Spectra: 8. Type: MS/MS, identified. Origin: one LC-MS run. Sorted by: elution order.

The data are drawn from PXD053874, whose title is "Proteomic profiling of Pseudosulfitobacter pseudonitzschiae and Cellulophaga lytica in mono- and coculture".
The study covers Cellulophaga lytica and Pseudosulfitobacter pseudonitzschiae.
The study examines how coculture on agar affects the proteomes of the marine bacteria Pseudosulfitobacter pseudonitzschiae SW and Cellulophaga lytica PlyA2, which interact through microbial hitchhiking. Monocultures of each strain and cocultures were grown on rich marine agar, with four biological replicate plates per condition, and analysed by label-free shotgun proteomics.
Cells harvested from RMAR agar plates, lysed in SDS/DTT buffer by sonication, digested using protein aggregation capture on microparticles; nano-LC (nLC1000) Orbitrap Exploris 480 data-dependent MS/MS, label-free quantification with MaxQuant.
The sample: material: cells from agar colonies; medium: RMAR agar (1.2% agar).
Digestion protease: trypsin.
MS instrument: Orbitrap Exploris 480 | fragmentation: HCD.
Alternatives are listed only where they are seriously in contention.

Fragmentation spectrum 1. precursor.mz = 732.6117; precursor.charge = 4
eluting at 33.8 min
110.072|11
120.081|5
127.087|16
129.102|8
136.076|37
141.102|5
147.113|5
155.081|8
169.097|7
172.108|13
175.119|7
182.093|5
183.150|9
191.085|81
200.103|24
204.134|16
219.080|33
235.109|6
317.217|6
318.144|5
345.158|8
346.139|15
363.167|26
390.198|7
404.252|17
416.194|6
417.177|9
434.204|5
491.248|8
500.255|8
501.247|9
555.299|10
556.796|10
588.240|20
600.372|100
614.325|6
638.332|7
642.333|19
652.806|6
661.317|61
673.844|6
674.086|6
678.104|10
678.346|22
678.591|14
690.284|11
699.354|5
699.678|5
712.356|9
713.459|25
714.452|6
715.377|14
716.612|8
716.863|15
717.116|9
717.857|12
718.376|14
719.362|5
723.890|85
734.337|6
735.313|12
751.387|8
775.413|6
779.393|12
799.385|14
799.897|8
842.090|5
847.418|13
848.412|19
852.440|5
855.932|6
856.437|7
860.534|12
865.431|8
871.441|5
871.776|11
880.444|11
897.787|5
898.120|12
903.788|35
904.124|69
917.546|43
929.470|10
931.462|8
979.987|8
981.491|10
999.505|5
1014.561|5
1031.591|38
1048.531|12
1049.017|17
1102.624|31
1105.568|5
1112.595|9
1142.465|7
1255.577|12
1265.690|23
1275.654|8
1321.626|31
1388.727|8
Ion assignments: 110.07 imm. H | 120.08 imm. F | 136.08 imm. Y | 155.08 b2-CH4SO+ | 175.12 y1+ | 191.09 a2+ | 219.08 b2+ | 390.20 y7++ | 491.25 y9++ | 501.25 internal PAFNA | 555.30 y5+ | 642.33 y6+ | 652.81 y12-NH3++ | 661.32 y12++ | 699.35 y18+++ | 716.61 precursor-CH4SO++++ | 716.86 precursor-CH4SO++++ isotope | 717.12 precursor-CH4SO++++ 2nd isotope | 717.86 y13++ | 779.39 y7+ | 799.39 y14++ | 847.42 y15-NH3++ | 852.44 b15++ | 855.93 y15++ | 856.44 y15++ isotope | 871.44 y23+++ | 871.78 y23+++ isotope | 880.44 y8+ | 903.79 y24+++ | 904.12 y24+++ isotope | 929.47 y16++ | 979.99 y17++ | 981.49 y9+ | 1048.53 y18++ | 1321.63 y12+
Sequences that fit:
1) M[Oxidation]APAFNAIHTFLYLPNETTHSGSHVR, probability 0.99

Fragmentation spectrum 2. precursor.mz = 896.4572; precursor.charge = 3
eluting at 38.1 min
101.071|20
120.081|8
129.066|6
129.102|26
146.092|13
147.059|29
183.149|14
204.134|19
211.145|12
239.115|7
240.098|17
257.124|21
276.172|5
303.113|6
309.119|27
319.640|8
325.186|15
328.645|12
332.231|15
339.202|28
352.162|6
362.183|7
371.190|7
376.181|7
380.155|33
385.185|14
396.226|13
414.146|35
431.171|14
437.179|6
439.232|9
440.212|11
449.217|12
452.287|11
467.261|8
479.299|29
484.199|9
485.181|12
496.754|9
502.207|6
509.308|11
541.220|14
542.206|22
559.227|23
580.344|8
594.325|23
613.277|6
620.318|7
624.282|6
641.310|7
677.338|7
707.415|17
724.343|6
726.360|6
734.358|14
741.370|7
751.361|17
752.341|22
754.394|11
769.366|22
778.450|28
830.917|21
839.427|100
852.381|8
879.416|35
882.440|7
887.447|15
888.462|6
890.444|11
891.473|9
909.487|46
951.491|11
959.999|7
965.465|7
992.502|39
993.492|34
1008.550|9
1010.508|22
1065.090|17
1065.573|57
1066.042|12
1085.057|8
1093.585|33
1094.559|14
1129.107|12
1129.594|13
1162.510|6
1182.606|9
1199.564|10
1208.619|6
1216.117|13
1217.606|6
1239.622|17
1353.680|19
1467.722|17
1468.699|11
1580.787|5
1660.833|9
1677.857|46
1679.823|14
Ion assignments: 101.07 a1+ | 120.08 imm. F | 129.07 internal AG | 129.10 y1-H2O+ | 183.15 internal PL-CO | 204.13 y2+ | 211.15 internal PL | 239.12 b2-H2O+ | 240.10 b2-NH3+ | 257.12 b2+ | 276.17 internal FK | 303.11 internal QC[+71.0371] | 325.19 internal PLN | 332.23 y3+ | 339.20 internal PLQ | 396.23 internal GPLQ | 414.15 b3-NH3+ | 431.17 b3+ | 439.23 internal PLNN | 452.29 internal PLQL | 479.30 y4+ | 484.20 b4-H2O+ | 485.18 b4-NH3+ | 502.21 b4+ | 541.22 b5-H2O+ | 542.21 b5-NH3+ | 559.23 b5+ | 594.33 y5+ | 613.28 internal PLNNC[+71.0371] | 620.32 y11++ | 677.34 y12++ | 707.42 y6+ | 734.36 y13++ | 741.37 a7+ | 751.36 b7-H2O+ | 752.34 b7-NH3+ | 769.37 b7+ | 778.45 y7+ | 830.92 y15-NH3++ | 839.43 y15++ | 879.42 b8-H2O+ | 887.45 y16-NH3++ | 890.44 precursor-H2O+++ | 891.47 y8-H2O+ | 909.49 y8+ | 951.49 y17-NH3++ | 960.00 y17++ | 992.50 b9-H2O+ | 993.49 b9-NH3+ | 1008.55 y9+ | 1010.51 b9+ | 1065.57 y10+ | 1085.06 y20-NH3++ | 1093.59 y20++ | 1129.11 y21++ | 1216.12 y22++ | 1239.62 y11+ | 1353.68 y12+ | 1467.72 y13+ | 1580.79 y14+ | 1660.83 y15-NH3+ | 1677.86 y15+ | 1679.82 b15+
Sequences that fit:
1) QQC[+71.0371]AGPLQLPLNNC[+71.0371]GVMALDFKGK, probability 0.90

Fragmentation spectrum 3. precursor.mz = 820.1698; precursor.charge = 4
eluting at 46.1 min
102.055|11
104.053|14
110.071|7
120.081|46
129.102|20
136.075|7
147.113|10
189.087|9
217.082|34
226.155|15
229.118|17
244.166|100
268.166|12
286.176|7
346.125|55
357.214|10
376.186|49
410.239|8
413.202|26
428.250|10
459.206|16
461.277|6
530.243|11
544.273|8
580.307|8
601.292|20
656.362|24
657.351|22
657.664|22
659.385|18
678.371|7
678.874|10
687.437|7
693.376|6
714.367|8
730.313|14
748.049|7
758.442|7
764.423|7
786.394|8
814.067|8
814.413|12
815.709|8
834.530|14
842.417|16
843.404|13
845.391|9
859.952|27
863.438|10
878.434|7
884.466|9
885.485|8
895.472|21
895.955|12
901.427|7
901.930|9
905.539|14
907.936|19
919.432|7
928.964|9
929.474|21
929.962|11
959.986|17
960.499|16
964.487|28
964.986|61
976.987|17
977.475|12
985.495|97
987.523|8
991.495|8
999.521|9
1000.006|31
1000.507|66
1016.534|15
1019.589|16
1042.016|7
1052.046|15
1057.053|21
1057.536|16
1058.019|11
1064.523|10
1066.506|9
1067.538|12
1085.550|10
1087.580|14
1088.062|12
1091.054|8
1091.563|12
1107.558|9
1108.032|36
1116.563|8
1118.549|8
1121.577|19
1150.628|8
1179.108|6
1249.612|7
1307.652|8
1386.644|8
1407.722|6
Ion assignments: 102.06 imm. E | 104.05 imm. M | 110.07 imm. H | 120.08 imm. F | 129.10 y1-H2O+ | 136.08 imm. Y | 147.11 y1+ | 580.31 b5+ | 687.44 y6+ | 764.42 b7+ | 842.42 b15++ | 905.54 y8+ | 907.94 b16++ | 964.49 b17++ | 964.99 b17++ isotope | 991.50 b18-NH3++ | 1000.01 b18++ | 1000.51 b18++ isotope | 1019.59 y9+ | 1064.52 b19++ | 1067.54 b10-H2O+ | 1085.55 b10+ | 1088.06 y19-H2O++ | 1150.63 y10+
Sequences that fit:
1) SLEHILAGTYPKEEDMIAEMNAFEAVLKK, probability 0.90
Probably co-isolated: TDELAAETIKHMMSELPSLDPK (3+), giving 217.08 b2+ | 244.17 y2+ | 346.13 b3+ | 459.21 b4+ | 530.24 b5+ | 656.36 y6+ | 1116.56 y10+

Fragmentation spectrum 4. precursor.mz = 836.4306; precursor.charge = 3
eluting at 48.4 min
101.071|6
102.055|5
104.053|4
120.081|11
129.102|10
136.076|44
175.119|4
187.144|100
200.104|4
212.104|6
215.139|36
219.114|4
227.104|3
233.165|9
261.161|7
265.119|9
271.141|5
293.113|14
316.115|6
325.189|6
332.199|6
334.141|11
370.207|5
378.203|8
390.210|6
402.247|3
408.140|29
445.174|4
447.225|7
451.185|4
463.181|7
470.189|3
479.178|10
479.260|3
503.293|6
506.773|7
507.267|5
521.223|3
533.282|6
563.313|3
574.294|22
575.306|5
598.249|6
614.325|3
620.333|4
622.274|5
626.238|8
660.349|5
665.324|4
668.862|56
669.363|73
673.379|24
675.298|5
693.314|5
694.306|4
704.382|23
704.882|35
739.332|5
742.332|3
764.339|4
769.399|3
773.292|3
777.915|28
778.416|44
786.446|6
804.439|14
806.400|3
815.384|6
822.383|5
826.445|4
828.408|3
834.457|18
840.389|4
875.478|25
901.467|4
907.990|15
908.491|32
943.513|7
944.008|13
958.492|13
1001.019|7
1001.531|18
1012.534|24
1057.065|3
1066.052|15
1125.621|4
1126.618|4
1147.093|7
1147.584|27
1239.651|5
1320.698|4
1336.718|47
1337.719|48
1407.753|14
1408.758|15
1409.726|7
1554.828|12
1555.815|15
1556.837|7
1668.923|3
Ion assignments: 102.06 imm. E | 104.05 imm. M | 120.08 imm. F | 136.08 imm. Y | 175.12 y1+ | 187.14 a2+ | 212.10 internal PN | 215.14 b2+ | 219.11 internal AF | 233.17 internal FI-CO | 261.16 internal FI | 265.12 internal YE-CO | 293.11 internal YE | 316.12 internal EDA | 325.19 internal PNL | 332.20 internal AFI | 334.14 internal DAF | 378.20 b3+ | 390.21 y3+ | 408.14 internal YED | 447.23 internal DAFI | 463.18 internal EDAF | 479.18 internal YEDA | 503.29 y4+ | 506.77 y9++ | 521.22 internal IYED | 533.28 internal PNLHA | 563.31 y10++ | 620.33 y11++ | 622.27 b5+ | 660.35 y12-NH3++ | 668.86 y12++ | 669.36 y12++ isotope | 675.30 b6-H2O+ | 693.31 b6+ | 704.38 y13++ | 704.88 y13++ isotope | 769.40 y14-NH3++ | 777.92 y14++ | 778.42 y14++ isotope | 804.44 y7+ | 834.46 y15++ | 840.39 b7+ | 875.48 y8+ | 907.99 y16++ | 908.49 y16++ isotope | 943.51 y17++ | 944.01 y17++ isotope | 1001.02 y18++ | 1012.53 y9+ | 1125.62 y10+ | 1126.62 y10+ isotope | 1239.65 y11+ | 1336.72 y12+ | 1337.72 y12+ isotope | 1407.75 y13+ | 1408.76 y13+ isotope | 1554.83 y14+
Sequences that fit:
1) TIYEDAFIFAPNLHAMGLLTNR, probability 0.99
Probably co-isolated: AAGAVIMEPIMKMEVLTPEENMGDIVGDLNR (4+), giving 200.10 b3+ | 271.14 b4+ | 370.21 b5+ | 402.25 y3+ | 574.29 y5+ | 786.45 y7+ | 958.49 y9+

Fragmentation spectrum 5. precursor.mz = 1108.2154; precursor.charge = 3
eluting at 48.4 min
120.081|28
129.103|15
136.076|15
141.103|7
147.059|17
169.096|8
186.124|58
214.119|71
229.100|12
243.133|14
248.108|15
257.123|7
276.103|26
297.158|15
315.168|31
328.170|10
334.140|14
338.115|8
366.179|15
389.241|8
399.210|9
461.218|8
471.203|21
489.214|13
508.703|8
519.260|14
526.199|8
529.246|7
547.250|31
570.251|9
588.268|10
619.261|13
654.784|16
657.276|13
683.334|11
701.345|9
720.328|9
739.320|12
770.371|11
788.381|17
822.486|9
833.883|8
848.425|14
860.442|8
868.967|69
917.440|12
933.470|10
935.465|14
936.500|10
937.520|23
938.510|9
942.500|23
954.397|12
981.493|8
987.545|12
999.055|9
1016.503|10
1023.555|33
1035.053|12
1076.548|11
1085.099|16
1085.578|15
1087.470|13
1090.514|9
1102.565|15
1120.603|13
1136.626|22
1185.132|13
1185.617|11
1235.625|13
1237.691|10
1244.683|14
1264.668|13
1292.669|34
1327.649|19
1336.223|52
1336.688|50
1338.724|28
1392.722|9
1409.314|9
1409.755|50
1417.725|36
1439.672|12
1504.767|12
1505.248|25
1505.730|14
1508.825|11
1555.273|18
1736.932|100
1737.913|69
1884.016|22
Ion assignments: 120.08 imm. F | 129.10 y1-H2O+ | 136.08 imm. Y | 186.12 a2+ | 214.12 b2+ | 229.10 internal PM | 243.13 internal IE | 248.11 internal TC[+71.0371]-CO | 276.10 internal TC[+71.0371] | 297.16 b3-H2O+ | 315.17 b3+ | 328.17 internal PMV | 389.24 y3+ | 399.21 internal PMVA | 461.22 a4+ | 471.20 b4-H2O+ | 489.21 b4+ | 526.20 internal TC[+71.0371]YS | 739.32 b6+ | 822.49 y7+ | 860.44 y16-NH3++ | 868.97 y16++ | 936.50 y8+ | 942.50 y17++ | 954.40 b9+ | 999.06 y18++ | 1023.56 y9+ | 1085.10 y20++ | 1120.60 y21++ | 1136.63 y10+ | 1185.13 y22++ | 1235.63 y23++ | 1237.69 y11+ | 1292.67 y25++ | 1327.65 y26-NH3++ | 1338.72 y12+ | 1392.72 y13-NH3+ | 1409.76 y13+ | 1417.73 y27++ | 1439.67 b14+ | 1504.77 y28++ | 1508.83 y14+ | 1555.27 y29++ | 1736.93 y16+ | 1884.02 y17+
Sequences that fit:
1) NVTC[+71.0371]YSGGTEATALFPMVATTLSNTGFKIEK, probability 0.90

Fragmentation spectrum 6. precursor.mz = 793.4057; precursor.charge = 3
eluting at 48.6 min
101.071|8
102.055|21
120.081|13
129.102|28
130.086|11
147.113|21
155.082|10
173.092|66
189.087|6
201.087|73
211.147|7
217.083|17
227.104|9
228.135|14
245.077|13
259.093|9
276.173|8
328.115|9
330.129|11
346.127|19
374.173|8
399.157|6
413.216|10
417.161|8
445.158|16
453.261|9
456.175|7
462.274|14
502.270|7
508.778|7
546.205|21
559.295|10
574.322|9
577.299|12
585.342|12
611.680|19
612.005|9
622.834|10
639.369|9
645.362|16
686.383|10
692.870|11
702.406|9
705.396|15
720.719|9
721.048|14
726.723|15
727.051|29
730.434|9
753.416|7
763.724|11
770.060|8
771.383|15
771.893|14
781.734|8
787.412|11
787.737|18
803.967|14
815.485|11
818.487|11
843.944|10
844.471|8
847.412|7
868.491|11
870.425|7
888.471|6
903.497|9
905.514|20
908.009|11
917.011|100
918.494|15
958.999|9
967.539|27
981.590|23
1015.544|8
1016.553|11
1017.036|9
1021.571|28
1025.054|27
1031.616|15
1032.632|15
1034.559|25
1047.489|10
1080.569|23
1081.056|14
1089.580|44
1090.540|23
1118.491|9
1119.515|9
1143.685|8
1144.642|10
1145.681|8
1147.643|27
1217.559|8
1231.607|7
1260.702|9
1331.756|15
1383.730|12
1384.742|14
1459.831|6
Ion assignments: 102.06 imm. E | 120.08 imm. F | 129.10 y1-H2O+ | 130.09 y1-NH3+ | 147.11 y1+ | 173.09 a2+ | 189.09 internal DT-CO | 201.09 b2+ | 217.08 internal DT | 227.10 internal PE | 245.08 internal ED | 259.09 internal EE | 276.17 internal FK | 328.12 internal EDT-H2O | 330.13 b3+ | 346.13 internal EDT | 374.17 internal PEF | 417.16 a4+ | 445.16 b4+ | 453.26 y8++ | 462.27 y4+ | 502.27 internal PEFK | 508.78 y9-H2O++ | 546.21 b5+ | 559.30 y5-H2O+ | 574.32 y10++ | 577.30 y5+ | 705.40 y6+ | 726.72 y19+++ | 727.05 y19+++ isotope | 730.43 y13++ | 787.41 precursor-H2O+++ | 787.74 precursor-NH3+++ | 803.97 y14++ | 818.49 y7+ | 868.49 y15++ | 905.51 y8+ | 908.01 y16-H2O++ | 917.01 y16++ | 967.54 y17++ | 1016.55 y9-H2O+ | 1025.05 y18++ | 1034.56 y9+ | 1080.57 y19-H2O++ | 1081.06 y19-NH3++ | 1089.58 y19++ | 1118.49 b10+ | 1147.64 y10+ | 1331.76 y12+
Sequences that fit:
1) AEEDTPEFKAIIESIKDMALK, probability 0.90

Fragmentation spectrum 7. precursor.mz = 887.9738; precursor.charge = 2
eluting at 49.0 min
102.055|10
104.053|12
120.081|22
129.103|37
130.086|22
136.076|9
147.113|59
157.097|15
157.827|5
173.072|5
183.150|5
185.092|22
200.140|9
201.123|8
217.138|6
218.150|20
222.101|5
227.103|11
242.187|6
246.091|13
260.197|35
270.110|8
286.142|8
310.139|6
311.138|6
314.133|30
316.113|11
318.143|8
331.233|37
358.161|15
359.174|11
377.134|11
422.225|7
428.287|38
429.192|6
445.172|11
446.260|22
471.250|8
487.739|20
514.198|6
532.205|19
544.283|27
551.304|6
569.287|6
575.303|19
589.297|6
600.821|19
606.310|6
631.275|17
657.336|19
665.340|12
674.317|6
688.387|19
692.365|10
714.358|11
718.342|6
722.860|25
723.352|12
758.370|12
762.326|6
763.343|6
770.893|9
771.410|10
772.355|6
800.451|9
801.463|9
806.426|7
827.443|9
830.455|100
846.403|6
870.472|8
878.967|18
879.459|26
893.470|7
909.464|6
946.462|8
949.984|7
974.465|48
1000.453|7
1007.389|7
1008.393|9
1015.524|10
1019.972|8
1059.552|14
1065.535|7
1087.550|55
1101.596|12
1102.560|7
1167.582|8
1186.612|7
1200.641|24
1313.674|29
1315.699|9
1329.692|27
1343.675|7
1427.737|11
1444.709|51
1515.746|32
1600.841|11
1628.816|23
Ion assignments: 102.06 imm. E | 120.08 imm. F | 129.10 y1-H2O+ | 130.09 y1-NH3+ | 147.11 y1+ | 242.19 y2-H2O+ | 260.20 y2+ | 286.14 b3+ | 316.11 internal EDA | 331.23 y3+ | 358.16 internal LED | 446.26 y4+ | 487.74 b9++ | 544.28 b10++ | 575.30 y5+ | 600.82 b11++ | 665.34 b12++ | 688.39 y6+ | 714.36 b13-NH3++ | 718.34 b6+ | 722.86 b13++ | 758.37 b14++ | 801.46 y7+ | 830.46 y15++ | 846.40 b8+ | 878.97 precursor-H2O++ | 879.46 precursor-NH3++ | 974.47 b9+ | 1059.55 a10+ | 1087.55 b10+ | 1186.61 y11+ | 1200.64 b11+ | 1329.69 b12+ | 1444.71 b13+ | 1515.75 b14+ | 1628.82 b15+
Sequences that fit:
1) DGLFREGAQILEDALK, probability 0.99

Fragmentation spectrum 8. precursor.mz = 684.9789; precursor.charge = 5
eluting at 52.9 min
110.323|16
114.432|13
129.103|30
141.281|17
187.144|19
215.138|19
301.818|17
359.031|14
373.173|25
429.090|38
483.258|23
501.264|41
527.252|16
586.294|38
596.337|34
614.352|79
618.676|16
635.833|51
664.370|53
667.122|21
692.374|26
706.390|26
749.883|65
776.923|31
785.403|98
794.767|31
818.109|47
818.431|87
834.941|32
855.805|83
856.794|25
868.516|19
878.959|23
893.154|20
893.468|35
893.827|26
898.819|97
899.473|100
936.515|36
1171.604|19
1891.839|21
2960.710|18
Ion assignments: 129.10 y1-H2O+ | 187.14 a2+ | 215.14 b2+ | 373.17 internal SVAD | 483.26 b5-H2O+ | 501.26 b5+ | 586.29 y9++ | 596.34 b6-H2O+ | 614.35 b6+ | 635.83 y10++ | 664.37 y5+ | 692.37 y11++ | 749.88 y12++ | 776.92 b14++ | 785.40 y13++ | 818.11 y21+++ | 834.94 y14++ | 855.81 y22+++ | 898.82 y23+++ | 936.52 y24+++ | 1171.60 y9+
Sequences that fit:
1) LTGTQIIELADRLQISVADLVNQQHPEYKK, probability 0.90